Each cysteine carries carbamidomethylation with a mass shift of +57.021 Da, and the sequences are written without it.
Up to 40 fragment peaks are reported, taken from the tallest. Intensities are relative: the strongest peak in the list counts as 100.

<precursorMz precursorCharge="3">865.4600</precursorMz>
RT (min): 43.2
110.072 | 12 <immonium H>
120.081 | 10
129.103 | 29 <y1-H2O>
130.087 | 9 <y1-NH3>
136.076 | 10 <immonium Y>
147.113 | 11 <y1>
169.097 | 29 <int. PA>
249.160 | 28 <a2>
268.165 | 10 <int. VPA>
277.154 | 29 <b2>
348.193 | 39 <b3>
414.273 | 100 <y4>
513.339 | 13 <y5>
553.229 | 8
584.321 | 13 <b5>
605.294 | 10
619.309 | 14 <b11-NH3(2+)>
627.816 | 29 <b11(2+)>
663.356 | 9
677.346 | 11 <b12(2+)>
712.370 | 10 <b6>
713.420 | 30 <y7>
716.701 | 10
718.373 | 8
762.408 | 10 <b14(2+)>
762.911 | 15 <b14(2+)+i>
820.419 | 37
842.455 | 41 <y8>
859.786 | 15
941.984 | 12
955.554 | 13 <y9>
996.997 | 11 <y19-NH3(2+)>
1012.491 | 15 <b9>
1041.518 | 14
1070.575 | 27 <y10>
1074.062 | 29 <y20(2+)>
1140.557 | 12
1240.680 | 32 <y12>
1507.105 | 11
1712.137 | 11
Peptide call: LYAVHQEGNKNVGLDIEAEVPAVK selected as M+1
Assignment confidence: 90%
Modified residues: none; Chemical formula: C115H185N31O37; Theoretical neutral mass: 2592.3548 Da; Matched intensity: 79%; Bond coverage: 15 of 23; Source protein: T-complex protein 1 subunit theta (CCT8, P50990); Taxon: Homo sapiens; Observed mass: 2593.358 Da (M+1 peak)

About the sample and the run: The sample comes from Homo sapiens. Proteolysis: trypsin. Spectra were acquired by HCD fragmentation.